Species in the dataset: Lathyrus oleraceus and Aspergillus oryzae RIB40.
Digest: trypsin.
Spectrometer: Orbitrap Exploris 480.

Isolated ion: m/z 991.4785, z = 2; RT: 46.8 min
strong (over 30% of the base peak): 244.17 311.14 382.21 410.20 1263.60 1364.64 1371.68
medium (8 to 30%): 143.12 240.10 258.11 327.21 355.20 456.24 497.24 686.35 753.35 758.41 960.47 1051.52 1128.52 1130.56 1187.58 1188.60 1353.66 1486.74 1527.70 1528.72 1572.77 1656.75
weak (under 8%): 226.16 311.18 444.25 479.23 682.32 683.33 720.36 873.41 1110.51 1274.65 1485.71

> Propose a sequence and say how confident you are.
[Gln->pyro-Glu]-QQAVSNPSGGLSDGSGLAEPK
Certainty: confident, 99%
Other possibilities: none close

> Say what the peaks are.
ion	m/z
y2-H2O	226.16
b2	240.10
y2	244.17
b3	311.14
y3-H2O	355.20
a4	382.21
b4	410.20
y4	444.25
b5-H2O	479.23
b5	497.24
y15^2+	686.35
y8	758.41
y9	873.41
y10	960.47
y12	1130.56
y13	1187.58
y13 13C	1188.60
y14	1274.65
y15-H2O	1353.66
y15	1371.68
y16	1485.71
y17	1572.77